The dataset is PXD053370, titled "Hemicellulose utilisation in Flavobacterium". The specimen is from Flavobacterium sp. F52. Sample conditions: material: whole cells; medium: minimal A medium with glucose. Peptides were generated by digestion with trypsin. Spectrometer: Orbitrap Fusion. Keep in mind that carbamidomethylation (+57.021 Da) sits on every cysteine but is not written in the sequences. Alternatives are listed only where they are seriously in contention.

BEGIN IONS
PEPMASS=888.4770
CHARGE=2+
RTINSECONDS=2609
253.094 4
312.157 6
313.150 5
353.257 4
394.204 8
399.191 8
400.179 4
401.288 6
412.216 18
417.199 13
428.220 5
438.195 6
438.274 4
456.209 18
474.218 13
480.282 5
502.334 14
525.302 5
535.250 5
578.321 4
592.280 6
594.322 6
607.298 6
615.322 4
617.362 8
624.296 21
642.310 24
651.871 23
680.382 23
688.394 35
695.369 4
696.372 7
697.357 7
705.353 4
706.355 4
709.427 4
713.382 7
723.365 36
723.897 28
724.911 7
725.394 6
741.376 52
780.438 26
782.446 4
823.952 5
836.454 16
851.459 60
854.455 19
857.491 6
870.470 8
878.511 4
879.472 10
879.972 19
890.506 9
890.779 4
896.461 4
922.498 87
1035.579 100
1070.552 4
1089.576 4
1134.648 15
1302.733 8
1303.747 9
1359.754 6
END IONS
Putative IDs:
#1 ESLSGPAVIAYADTLIR, confident
PTMs: none
Calculated mass: 1774.9465 Da
Bond coverage: 13 of 16
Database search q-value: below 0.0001
Neutral mass: 1774.939 Da
Peak assignments: 401.288 [y3]; 502.334 [y4]; 617.362 [y5]; 688.394 [y6]; 851.459 [y7]; 922.498 [y8]; 1035.579 [y9]; 1134.648 [y10]; 1302.733 [y12]; 651.871 [y12 2+]; 1359.754 [y13]; 680.382 [y13 2+]; 723.897 [y14 2+]; 780.438 [y15 2+]; 823.952 [y16 2+]; 417.199 [b4]; 474.218 [b5]; 642.310 [b7]; 741.376 [b8]; 854.455 [b9]; 312.157 [b3-H2O]; 399.191 [b4-H2O]; 456.209 [b5-H2O]; 624.296 [b7-H2O]; 723.365 [b8-H2O]; 836.454 [b9-H2O]; 1070.552 [b11-H2O]; 713.382 [a8]; 879.472 [precursor-H2O 2+]; 879.972 [precursor-NH3 2+]; 313.150 [internal-SGPA]; 1303.747 [y12 13C]